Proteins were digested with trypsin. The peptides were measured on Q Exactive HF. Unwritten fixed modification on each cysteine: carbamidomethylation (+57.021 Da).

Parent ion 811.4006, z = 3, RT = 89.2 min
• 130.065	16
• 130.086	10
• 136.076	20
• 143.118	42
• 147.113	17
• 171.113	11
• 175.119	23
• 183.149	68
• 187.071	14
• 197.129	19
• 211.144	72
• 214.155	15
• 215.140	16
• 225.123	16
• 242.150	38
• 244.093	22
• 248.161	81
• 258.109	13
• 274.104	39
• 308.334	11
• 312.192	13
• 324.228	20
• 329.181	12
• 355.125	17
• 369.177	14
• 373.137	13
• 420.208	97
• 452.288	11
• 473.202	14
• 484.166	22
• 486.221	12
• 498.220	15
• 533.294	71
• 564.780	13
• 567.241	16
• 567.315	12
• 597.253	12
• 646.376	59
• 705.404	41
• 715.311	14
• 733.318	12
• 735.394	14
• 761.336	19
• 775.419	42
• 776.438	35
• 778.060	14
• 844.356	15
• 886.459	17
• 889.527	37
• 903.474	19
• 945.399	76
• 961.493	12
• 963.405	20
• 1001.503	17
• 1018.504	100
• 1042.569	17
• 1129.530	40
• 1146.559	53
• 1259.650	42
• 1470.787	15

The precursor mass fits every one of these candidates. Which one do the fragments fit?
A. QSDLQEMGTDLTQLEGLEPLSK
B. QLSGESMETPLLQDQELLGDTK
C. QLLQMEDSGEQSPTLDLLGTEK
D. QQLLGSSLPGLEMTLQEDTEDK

Answer: B

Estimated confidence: 99%
Assigned peaks: {"147.113": "y1", "248.161": "y2", "420.208": "y4", "533.294": "y5", "646.376": "y6", "775.419": "y7", "903.474": "y8", "1018.504": "y9", "1146.559": "y10", "1259.650": "y11", "735.394": "y13++", "242.150": "b2", "329.181": "b3", "733.318": "b7", "963.405": "b9", "130.086": "y1-NH3", "886.459": "y8-NH3", "1129.530": "y10-NH3", "564.780": "y10-H2O++", "225.123": "b2-NH3", "369.177": "b4-NH3", "498.220": "b5-NH3", "715.311": "b7-H2O", "844.356": "b8-H2O", "945.399": "b9-H2O", "214.155": "a2", "143.118": "LG-CO internal", "171.113": "LG internal", "183.149": "PL-CO internal", "187.071": "GE internal", "211.144": "PL internal", "244.093": "QD internal", "258.109": "QE internal", "274.104": "SGE internal", "312.192": "TPL internal", "324.228": "PLL internal", "355.125": "DQE-H2O internal", "373.137": "DQE internal", "452.288": "PLLQ internal", "486.221": "DQEL internal", "567.315": "PLLQD internal"}